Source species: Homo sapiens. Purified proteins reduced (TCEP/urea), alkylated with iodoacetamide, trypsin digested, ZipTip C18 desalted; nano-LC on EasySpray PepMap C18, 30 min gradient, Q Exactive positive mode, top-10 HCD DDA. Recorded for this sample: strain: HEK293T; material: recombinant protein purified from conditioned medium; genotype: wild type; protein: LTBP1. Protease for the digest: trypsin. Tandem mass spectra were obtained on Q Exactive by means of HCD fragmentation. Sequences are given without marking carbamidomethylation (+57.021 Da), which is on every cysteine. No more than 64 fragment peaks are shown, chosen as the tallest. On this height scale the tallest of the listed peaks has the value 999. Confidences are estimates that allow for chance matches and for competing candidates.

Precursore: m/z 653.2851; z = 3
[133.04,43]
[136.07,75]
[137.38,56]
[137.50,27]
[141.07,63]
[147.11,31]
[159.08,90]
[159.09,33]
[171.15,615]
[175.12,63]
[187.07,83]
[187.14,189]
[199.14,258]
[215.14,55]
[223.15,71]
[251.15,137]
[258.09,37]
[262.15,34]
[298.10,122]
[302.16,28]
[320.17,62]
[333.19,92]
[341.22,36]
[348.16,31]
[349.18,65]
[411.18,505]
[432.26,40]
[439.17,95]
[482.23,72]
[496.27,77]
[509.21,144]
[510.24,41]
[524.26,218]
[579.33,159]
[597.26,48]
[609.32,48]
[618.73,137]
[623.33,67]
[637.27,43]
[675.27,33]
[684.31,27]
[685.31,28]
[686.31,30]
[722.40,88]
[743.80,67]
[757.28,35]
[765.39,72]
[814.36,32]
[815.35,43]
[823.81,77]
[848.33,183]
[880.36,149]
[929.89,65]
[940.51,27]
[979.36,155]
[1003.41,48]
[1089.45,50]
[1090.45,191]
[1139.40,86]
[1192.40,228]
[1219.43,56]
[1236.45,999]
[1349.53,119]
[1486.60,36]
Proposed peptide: VVICHLPCMN(-nh3)GGQCSSR
Chance of being right: 70%
Lower-ranked matches: anything else, 30%
Fragment assignments:
m/z 133.04: imm C(cam)
m/z 171.15: a2
m/z 175.12: y1
m/z 199.14: b2
m/z 223.15: internal HL-28
m/z 251.15: internal HL
m/z 258.09: internal PC
m/z 262.15: y2
m/z 298.10: internal CH
m/z 349.18: y3
m/z 411.18: internal ICH
m/z 509.21: y4
m/z 510.24: internal VICH
m/z 524.26: internal ICHL
m/z 609.32: b5
m/z 618.73: y11^2+
m/z 637.27: y5
m/z 675.27: y12^2+
m/z 722.40: b6
m/z 743.80: y13^2+
m/z 823.81: y14^2+
m/z 848.33: y8
m/z 880.36: y15^2+
m/z 929.89: y16^2+
m/z 1139.40: y10
m/z 1219.43: y11-17
m/z 1236.45: y11
m/z 1349.53: y12
m/z 1486.60: y13